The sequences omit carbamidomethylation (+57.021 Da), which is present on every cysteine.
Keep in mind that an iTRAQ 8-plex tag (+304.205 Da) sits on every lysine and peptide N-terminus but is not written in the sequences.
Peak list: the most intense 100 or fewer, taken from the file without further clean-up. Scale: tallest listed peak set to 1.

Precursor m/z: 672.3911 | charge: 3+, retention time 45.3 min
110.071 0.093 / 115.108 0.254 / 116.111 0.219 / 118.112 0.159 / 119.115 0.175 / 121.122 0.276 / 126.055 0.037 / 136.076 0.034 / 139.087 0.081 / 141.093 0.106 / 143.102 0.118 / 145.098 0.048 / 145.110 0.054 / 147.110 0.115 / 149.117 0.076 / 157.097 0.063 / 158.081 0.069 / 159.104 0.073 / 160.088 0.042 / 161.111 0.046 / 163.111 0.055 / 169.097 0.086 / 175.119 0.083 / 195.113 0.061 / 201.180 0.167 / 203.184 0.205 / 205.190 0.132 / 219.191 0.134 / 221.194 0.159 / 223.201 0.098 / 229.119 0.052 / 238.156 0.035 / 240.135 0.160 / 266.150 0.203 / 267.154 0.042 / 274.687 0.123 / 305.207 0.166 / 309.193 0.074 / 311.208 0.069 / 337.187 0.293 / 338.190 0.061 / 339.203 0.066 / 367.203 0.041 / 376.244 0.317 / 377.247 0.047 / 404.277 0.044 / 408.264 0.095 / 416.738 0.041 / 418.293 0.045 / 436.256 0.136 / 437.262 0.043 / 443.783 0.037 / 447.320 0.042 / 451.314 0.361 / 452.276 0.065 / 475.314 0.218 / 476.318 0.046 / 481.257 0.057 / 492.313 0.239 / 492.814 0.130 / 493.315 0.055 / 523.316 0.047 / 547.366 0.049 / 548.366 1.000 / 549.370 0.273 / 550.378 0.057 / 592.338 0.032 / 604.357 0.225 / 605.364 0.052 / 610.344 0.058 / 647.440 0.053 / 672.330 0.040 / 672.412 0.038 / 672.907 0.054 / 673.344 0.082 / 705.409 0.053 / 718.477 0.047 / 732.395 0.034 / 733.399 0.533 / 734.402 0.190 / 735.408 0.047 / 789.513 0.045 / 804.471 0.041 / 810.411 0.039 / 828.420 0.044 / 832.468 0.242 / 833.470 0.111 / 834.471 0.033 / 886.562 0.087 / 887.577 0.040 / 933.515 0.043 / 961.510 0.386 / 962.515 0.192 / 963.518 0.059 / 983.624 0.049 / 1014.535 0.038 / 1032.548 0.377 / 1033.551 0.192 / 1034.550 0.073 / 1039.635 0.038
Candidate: AVEEVEAPPAAVPK, 99%
Modifications: only the fixed ones
Elemental formula: C77[13C]14H151N21[15N]2O27
Theoretical neutral mass: 2014.1560 Da
Precursor mass error: -2.3 ppm
Explained intensity: 71%
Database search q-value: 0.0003
Residues the ladder does not order: none
Assigned peaks:
reporter 115.108
reporter 116.111
reporter 118.112
reporter 119.115
reporter 121.122
int(AP) 169.097
int(PP) 195.113
int(VE) 229.119
int(PAA) 240.135
int(APP) 266.150
int(APP) isotope 267.154
y2++ 274.687
int(APPA) 337.187
int(APPA) isotope 338.190
int(PAAV) 339.203
b1 376.244
b1 isotope 377.247
int(PPAAV) 436.256
int(PPAAV) isotope 437.262
y6++ 443.783
a2 447.320
y1 451.314
b2 475.314
b2 isotope 476.318
y7++ 492.313
y7++ isotope 492.814
y7++ 2nd isotope 493.315
y2 548.366
y2 isotope 549.370
y2 2nd isotope 550.378
b3 604.357
b3 isotope 605.364
y3 647.440
a4 705.409
y4 718.477
b4 733.399
b4 isotope 734.402
b4 2nd isotope 735.408
y5 789.513
a5 804.471
b5 832.468
b5 isotope 833.470
b5 2nd isotope 834.471
y6 886.562
a6 933.515
b6 961.510
b6 isotope 962.515
b6 2nd isotope 963.518
y7 983.624
b7-H2O 1014.535
b7 1032.548
b7 isotope 1033.551
b7 2nd isotope 1034.550

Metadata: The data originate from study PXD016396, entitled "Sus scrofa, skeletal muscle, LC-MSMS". The sample material stems from Sus scrofa domesticus. Sample details: run type: fraction series; strain: Duroc x Landrace x Large White crossbred; material: longissimus dorsi skeletal muscle; multiplexed diets: control (1.31% lysine), lysine deficiency (0.83% lysine), lysine rescue, pooled reference; fraction: 8. Protein cleavage by trypsin. Fragmentation was carried out by HCD, with Orbitrap Fusion as the instrument.